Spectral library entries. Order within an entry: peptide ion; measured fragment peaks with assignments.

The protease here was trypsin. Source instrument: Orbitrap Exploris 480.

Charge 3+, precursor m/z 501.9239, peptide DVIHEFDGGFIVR
[120.081, 100] <imm. F>
[187.108, 87] <a(2)>
[387.271, 79] <y(3)>
[534.340, 64] <y(4)>
[1039.522, 59] <y(9)>
[274.188, 55] <y(2)>
[317.175, 51]
[910.479, 37] <y(8)>
[1176.579, 33] <y(10)>
[970.426, 33] <b(9)>
[763.409, 32] <y(7)>
[594.288, 32] <b(5)>
[175.119, 31] <y(1)>
[110.071, 28] <imm. H>
[251.151, 28] <internal IH>
[160.095, 25]
[465.245, 20] <b(4)>
[649.367, 19]
[380.193, 18] <internal IHE>
[1021.507, 16] <y(9)-H2O>
[595.361, 16]
[706.388, 15]
[267.109, 14] <internal HE>
[713.361, 14] <a(6)>
[643.246, 13]
[215.103, 13] <b(2)>
[661.430, 13]
[166.061, 12]
[597.433, 11]
[756.328, 11]
[855.403, 11]
[130.065, 10]
[513.314, 10]
[1140.561, 9]
[230.078, 9] <internal DGG>
[741.358, 9] <b(6)>
[892.468, 9] <y(8)-H2O>
[545.352, 9]
[297.181, 8]
[514.396, 8]
Probability correct: 0.99

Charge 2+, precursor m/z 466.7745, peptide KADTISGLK
[804.445, 100] <y(8)>
[932.540, 56] <prec>
[129.102, 53] <y(1)-H2O>
[733.408, 50] <y(7)>
[915.514, 35]
[147.113, 21] <y(1)>
[404.250, 20] <y(4)>
[618.381, 17] <y(6)>
[130.086, 15] <y(1)-NH3>
[786.435, 12] <b(8)>
[673.351, 10] <b(7)>
[317.218, 9] <y(3)>
[110.071, 9]
[609.346, 7]
[517.333, 7] <y(5)>
[814.430, 6]
[155.118, 6]
[758.439, 5] <a(8)>
[260.197, 4] <y(2)>
[175.119, 4]
[655.340, 4] <b(7)-H2O>
[183.113, 4] <b(2)-NH3>
[456.209, 4]
[315.166, 4] <b(3)>
[527.244, 3]
[897.501, 3]
[768.424, 3] <b(8)-H2O>
[573.262, 3]
[715.398, 3] <y(7)-H2O>
[656.325, 3] <b(7)-NH3>
[288.119, 3] <internal ADT>
[457.767, 3] <prec-H2O++>
[545.256, 3]
[136.075, 3]
[200.139, 3] <b(2)>
[225.098, 2]
[686.345, 2]
[746.405, 2]
[324.101, 2]
[640.328, 2]
Probability correct: 0.99

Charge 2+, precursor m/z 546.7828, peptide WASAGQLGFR
[835.442, 100] <y(8)>
[906.479, 60] <y(9)>
[159.092, 33] <imm. W>
[677.373, 27] <y(6)>
[748.409, 25] <y(7)>
[260.140, 18]
[858.399, 18]
[120.081, 17] <imm. F>
[207.113, 16]
[230.129, 16] <a(2)>
[170.060, 16]
[259.122, 16]
[173.128, 14]
[604.346, 14]
[136.076, 13]
[175.119, 12] <y(1)>
[129.102, 12]
[786.417, 11]
[132.081, 10]
[743.373, 10]
[258.124, 9] <b(2)>
[615.346, 9]
[1010.489, 9]
[288.135, 9]
[187.087, 8]
[804.435, 8]
[213.102, 8]
[315.186, 8]
[675.385, 8]
[129.066, 8] <internal AG>
[110.071, 8]
[201.124, 8]
[1057.526, 7]
[408.225, 7]
[241.097, 7]
[492.293, 7] <y(4)>
[1123.573, 7]
[147.113, 6]
[379.209, 6] <y(3)>
[947.536, 6]
Probability correct: 0.99